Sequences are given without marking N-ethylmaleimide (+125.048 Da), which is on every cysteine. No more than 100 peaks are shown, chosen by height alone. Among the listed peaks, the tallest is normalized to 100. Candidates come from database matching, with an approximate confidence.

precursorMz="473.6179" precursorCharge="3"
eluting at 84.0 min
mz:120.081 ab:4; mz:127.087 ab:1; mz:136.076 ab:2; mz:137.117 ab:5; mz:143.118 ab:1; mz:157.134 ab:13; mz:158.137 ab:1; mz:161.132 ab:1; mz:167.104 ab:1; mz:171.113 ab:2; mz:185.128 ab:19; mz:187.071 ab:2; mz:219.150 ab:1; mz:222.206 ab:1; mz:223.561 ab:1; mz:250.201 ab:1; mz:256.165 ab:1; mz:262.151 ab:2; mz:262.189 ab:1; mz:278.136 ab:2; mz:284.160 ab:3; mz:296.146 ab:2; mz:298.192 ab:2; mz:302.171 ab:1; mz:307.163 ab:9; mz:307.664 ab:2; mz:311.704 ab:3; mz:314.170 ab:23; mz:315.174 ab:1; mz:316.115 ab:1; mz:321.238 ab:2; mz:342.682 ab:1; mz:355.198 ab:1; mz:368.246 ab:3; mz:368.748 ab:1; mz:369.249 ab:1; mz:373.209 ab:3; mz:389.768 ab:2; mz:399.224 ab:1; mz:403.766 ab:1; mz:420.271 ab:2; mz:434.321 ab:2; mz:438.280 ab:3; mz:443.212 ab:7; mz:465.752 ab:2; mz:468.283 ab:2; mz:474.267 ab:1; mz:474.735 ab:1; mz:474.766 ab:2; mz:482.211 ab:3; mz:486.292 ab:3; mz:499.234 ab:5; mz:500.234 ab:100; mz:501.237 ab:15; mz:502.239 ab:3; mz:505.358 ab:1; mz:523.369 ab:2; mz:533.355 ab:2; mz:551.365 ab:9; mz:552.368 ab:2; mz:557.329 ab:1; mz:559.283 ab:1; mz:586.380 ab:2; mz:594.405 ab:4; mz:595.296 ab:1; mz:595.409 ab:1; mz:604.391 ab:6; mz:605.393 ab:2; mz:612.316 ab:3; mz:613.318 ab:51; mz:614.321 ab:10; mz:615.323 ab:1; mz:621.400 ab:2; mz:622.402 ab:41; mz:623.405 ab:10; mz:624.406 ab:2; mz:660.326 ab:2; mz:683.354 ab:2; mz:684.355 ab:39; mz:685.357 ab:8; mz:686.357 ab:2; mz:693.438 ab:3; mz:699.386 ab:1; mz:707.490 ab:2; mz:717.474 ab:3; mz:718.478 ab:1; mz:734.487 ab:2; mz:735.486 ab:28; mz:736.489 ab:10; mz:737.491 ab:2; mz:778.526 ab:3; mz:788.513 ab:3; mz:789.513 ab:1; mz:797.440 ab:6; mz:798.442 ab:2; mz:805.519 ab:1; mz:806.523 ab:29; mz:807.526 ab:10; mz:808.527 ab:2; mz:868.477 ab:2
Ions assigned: y1 +R(+10) 185.128, y2 +E 314.170, y3 +E 443.212, y4 +G 500.234, y5 +L 613.318, y5++ 307.163, y6 +A 684.355, y6++ 342.682, y7 +L 797.440, y7++ 399.224, y8 +A 868.477, b2 +K(+8)L 250.201, b4 +ST 438.280, b5 +I 551.365, b6 +A 622.402, b6++ 311.704, b7 +L 735.486, b7++ 368.246, b8 +A 806.523, b8++ 403.766, b4-H2O 420.271, b5-H2O 533.355, b6-H2O 604.391, b7-H2O 717.474, b8-H2O 788.513, a2 222.206, a5 523.369, a6 594.405, a7 707.490, a8 778.526, int. LG-CO 143.118, int. LG 171.113, int. GE 187.071, int. ALA 256.165, int. LST-H2O 284.160, int. LST 302.171, int. GEE 316.115, int. IALA 369.249, int. STIA 373.209, y5++ isotope 307.664, y2 isotope 315.174, b7++ isotope 368.748, y4 isotope 501.237, y4 2nd isotope 502.239, b5 isotope 552.368, a6 isotope 595.409, b6-H2O isotope 605.393, y5 isotope 614.321, y5 2nd isotope 615.323, b6 isotope 623.405, b6 2nd isotope 624.406, y6 isotope 685.357, y6 2nd isotope 686.357, b7-H2O isotope 718.478, b7 isotope 736.489, b7 2nd isotope 737.491, b8-H2O isotope 789.513, y7 isotope 798.442, b8 isotope 807.526, b8 2nd isotope 808.527
ID: K(+8)LSTIALALGEER(+10)
ID confidence: almost certain, 99%
Competing matches: none found
Formula: C49[13C]12H109N11[15N]6O20
Mass error: +4.2 ppm
Bonds covered: 10 of 12
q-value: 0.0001
Observed mass: 1417.832 Da
Residues the ladder does not order: K1-L2, S3-T4

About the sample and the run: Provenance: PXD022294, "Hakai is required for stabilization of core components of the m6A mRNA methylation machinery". organism=Drosophila melanogaster. Conditions of this sample: strain: S2R+; material: cells; silac mix: Hakai knockdown (heavy) vs lacZ control knockdown (light), forward. Protease used: trypsin. These are HCD spectra acquired on Q Exactive Plus.